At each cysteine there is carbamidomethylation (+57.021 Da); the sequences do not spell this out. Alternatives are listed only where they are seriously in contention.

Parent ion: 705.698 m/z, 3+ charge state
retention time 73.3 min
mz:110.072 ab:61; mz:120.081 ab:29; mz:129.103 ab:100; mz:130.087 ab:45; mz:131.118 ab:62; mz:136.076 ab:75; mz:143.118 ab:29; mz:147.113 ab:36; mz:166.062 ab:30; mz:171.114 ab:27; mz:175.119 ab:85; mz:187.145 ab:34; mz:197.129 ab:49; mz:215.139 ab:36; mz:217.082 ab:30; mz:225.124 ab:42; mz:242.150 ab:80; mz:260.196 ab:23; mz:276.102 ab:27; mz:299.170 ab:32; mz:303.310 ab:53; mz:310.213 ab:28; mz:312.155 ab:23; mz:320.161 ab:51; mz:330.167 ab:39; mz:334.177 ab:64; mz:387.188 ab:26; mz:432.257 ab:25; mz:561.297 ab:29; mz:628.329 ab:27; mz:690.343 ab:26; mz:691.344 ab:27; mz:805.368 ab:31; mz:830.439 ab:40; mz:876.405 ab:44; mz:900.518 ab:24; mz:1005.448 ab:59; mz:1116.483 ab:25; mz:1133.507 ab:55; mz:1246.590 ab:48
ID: IQGLTDLQLQEADEEKER [high]
Calculated monoisotopic mass: 2114.0491 Da
Share of listed intensity explained: 42%
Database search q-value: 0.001
Organism: Mus musculus
Measured neutral mass: 2114.072 Da
Marked peaks: 175.119 is y1 | 225.124 is b2-NH3 | 242.150 is b2 | 299.170 is b3 | 312.155 is internal-LTD-H2O | 330.167 is internal-LTD | 387.188 is internal-EEK | 432.257 is y3 | 561.297 is y4 | 628.329 is b6 | 690.343 is y5 | 805.368 is y6 | 876.405 is y7 | 1005.448 is y8 | 1116.483 is y9-NH3 | 1133.507 is y9 | 1246.590 is y10

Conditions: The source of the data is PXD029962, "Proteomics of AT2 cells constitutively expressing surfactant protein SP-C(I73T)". The sample under study is from Mus musculus. AT2 cells isolated, proteins extracted by MPLEx, reduced, alkylated, trypsin digested, C18 desalted; nanoLC (70 cm C18) on Q Exactive HF-X, data-dependent HCD, label-free. Proteins were digested with trypsin. Fragmentation was done with HCD.